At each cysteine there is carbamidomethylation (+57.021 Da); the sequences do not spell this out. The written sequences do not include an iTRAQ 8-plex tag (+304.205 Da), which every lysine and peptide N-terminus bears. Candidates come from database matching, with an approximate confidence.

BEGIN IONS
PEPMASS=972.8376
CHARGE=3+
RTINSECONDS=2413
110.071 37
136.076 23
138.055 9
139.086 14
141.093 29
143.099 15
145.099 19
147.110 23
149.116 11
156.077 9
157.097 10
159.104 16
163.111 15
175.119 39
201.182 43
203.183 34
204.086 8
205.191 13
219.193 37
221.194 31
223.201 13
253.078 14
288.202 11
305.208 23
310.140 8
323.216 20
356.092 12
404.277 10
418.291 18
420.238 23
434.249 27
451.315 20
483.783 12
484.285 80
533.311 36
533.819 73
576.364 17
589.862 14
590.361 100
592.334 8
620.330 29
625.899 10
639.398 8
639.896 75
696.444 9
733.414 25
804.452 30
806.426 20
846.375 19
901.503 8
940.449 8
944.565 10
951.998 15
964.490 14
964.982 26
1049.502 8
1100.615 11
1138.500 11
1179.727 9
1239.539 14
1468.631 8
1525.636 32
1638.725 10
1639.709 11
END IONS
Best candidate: DKDVIVIGGGDTGCDCIGTSLR - firm
Modified residues: only the fixed ones | Elemental formula: C107[13C]14H206N34[15N]2O42S2 | Calculated mass: 2915.4942 Da | Precursor error: -1.1 ppm | Protein: glutamate synthase (NADH) (C7M84_023714, A0A423U330) | Residues: 1680-1701 | Measured neutral mass: 2915.491 Da | Order not fixed by the main ion series: K2-D3, G9-D11, G13-D15, C16-I17, G18-S20
Fragment annotation: 175.119 [y1], 288.202 [y2], 533.311 [y5], 806.426 [y7], 1138.500 [y10], 1239.539 [y11], 1468.631 [y14], 1525.636 [y15], 1638.725 [y16], 420.238 [b1], 484.285 [b3²⁺], 533.819 [b4²⁺], 1179.727 [b5], 590.361 [b5²⁺], 639.896 [b6²⁺], 696.444 [b7²⁺]

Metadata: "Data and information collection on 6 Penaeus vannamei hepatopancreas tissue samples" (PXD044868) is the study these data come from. Source organism: Penaeus vannamei. The sample: material: hepatopancreas; treatment: white spot syndrome virus infection; time: 12 h post infection. Protein digestion was performed with trypsin. The experiment used Q Exactive HF as its mass spectrometer.